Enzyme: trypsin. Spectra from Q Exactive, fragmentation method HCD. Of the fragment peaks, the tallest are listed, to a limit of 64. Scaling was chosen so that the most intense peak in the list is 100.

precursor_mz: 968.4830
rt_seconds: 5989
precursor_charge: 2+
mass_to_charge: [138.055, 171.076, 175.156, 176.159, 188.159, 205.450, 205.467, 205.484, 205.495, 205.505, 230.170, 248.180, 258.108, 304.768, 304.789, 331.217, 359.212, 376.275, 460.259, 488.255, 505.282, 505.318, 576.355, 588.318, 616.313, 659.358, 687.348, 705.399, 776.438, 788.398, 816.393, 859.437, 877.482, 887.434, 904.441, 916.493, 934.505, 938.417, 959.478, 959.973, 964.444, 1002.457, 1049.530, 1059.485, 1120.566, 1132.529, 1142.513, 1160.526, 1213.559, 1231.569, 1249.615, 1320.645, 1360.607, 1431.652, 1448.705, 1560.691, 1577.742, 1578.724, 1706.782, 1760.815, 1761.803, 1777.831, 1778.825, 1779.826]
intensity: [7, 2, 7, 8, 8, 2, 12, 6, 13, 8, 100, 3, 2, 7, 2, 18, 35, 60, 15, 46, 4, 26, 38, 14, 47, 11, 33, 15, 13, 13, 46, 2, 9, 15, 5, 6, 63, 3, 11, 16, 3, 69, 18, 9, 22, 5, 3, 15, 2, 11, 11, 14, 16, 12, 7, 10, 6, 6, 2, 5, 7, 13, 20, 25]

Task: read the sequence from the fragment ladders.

From precursor m/z 968.4830 and charge 2+, the neutral mass comes to 1934.951 Da.

y fragments, read from the C-terminus, starting with one water and one proton (19.018):
y1 376.275: +357.257 = K(+229.16)
y2 505.318: +129.043 = E
y3 576.355: +71.037 = A
y4 705.399: +129.044 = E
y5 776.438: +71.039 = A
y6 877.482: +101.044 = T
y7 934.505: +57.023 = G
y8 1049.530: +115.025 = D
y9 1120.566: +71.036 = A
y10 1249.615: +129.049 = E
y11 1320.645: +71.030 = A
y12 1448.705: +128.060 = Q
y13 1577.742: +129.037 = E
MH+ - last y ion: 358.22 = E with the terminal +229.16

b ladder, read from the N-terminal end, beginning with a proton (1.007):
b1 359.212: +358.205 = E with the terminal +229.16
b2 488.255: +129.043 = E
b3 616.313: +128.058 = Q
b4 687.348: +71.035 = A
b5 816.393: +129.045 = E
b6 887.434: +71.041 = A
b7 1002.457: +115.023 = D
b8 1059.485: +57.028 = G
b9 1160.526: +101.041 = T
b10 1231.569: +71.043 = A
b11 1360.607: +129.038 = E
b12 1431.652: +71.045 = A
b13 1560.691: +129.039 = E
Gap between the last b ion and the whole peptide (MH+, less water): 357.26 = K(+229.16)

[+229.1629]-EEQAEADGTAEAEK[+229.1629] matches; calculated mass 1934.947 Da.

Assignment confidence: 0.99
Identified fragments:
cleaved tag	230.170
int EQ	258.108
a1	331.217
b1	359.212
y1	376.275
a2	460.259
b2	488.255
y2	505.318
y3	576.355
a3	588.318
b3	616.313
a4	659.358
b4	687.348
y4	705.399
y5	776.438
a5	788.398
b5	816.393
a6	859.437
y6	877.482
b6	887.434
y7-H2O	916.493
y7	934.505
p-H2O++	959.478
p-NH3++	959.973
b7	1002.457
y8	1049.530
b8	1059.485
y9	1120.566
a9	1132.529
b9-H2O	1142.513
b9	1160.526
b10-H2O	1213.559
b10	1231.569
y10	1249.615
y11	1320.645
b11	1360.607
b12	1431.652
y12	1448.705
b13	1560.691
y13	1577.742